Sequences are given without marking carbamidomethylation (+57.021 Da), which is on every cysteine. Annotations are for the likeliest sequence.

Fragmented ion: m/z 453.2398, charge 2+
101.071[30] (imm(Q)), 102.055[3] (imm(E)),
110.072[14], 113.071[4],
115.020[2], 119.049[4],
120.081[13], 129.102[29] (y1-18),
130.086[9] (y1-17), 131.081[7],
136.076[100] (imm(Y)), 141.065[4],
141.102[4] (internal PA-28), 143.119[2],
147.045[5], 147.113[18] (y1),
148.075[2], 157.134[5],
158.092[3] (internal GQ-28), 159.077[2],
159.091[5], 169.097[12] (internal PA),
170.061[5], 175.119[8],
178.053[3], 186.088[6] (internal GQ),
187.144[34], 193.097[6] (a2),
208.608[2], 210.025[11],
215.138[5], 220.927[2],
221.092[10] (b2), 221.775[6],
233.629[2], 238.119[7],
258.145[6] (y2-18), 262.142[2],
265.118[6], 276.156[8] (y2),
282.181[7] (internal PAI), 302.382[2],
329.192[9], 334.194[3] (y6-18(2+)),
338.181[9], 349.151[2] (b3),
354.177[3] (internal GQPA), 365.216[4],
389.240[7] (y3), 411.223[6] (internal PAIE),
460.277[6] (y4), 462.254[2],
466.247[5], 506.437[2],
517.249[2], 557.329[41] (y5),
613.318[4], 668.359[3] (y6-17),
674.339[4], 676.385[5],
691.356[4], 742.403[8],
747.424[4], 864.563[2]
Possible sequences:
1. YGQPAIEK, 0.99
Modified residues: none
Chemical formula: C41H64N10O13
Theoretical neutral mass: 904.4654 Da
Precursor error: -0.4 ppm
Cleavages seen: 6 of 7
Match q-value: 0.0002
Order not fixed by the main ion series: Y1-G2

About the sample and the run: Protein cleavage by trypsin. Which instrument? Orbitrap Fusion. Charge deconvolution was applied to those fragments whose charge was readable.